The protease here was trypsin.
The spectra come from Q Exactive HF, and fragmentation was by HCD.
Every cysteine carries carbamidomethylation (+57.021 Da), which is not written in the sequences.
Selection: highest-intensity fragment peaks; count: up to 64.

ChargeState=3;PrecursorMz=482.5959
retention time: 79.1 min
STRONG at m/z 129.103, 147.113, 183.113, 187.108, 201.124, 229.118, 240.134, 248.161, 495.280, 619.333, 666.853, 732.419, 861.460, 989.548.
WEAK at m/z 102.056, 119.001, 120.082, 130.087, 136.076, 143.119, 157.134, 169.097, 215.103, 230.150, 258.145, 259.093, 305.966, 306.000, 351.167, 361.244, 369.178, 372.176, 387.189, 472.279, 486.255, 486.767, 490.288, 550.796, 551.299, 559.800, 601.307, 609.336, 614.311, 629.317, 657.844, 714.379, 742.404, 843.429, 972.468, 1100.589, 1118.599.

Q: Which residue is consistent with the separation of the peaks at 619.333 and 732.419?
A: Spacing 113.086 -> leucine or isoleucine (L/I), residue mass 113.084.

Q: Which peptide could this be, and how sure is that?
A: LDVEKEIEELTK
Certainty: confident, 99%
Not ruled out: none

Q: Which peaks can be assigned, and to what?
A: [(102.056, "immonium E"), (129.103, "y1-H2O"), (130.087, "y1-NH3"), (147.113, "y1"), (187.108, "DV-CO internal"), (201.124, "a2"), (215.103, "DV internal"), (229.118, "b2"), (230.150, "y2-H2O"), (240.134, "EK-H2O internal"), (248.161, "y2"), (258.145, "EK internal"), (259.093, "EE internal"), (361.244, "y3"), (369.178, "EKE-H2O internal"), (372.176, "EIE internal"), (387.189, "EKE internal"), (472.279, "y4-H2O"), (486.255, "VEKE internal"), (486.767, "y8-NH3^2"), (490.288, "y4"), (495.280, "y8^2"), (550.796, "y9-H2O^2"), (559.800, "y9^2"), (609.336, "y10^2"), (619.333, "y5"), (657.844, "y11-H2O^2"), (666.853, "y11^2"), (714.379, "b6"), (732.419, "y6"), (861.460, "y7"), (989.548, "y8"), (1100.589, "y9-H2O"), (1118.599, "y9")]

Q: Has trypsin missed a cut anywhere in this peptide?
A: 1, namely after K5.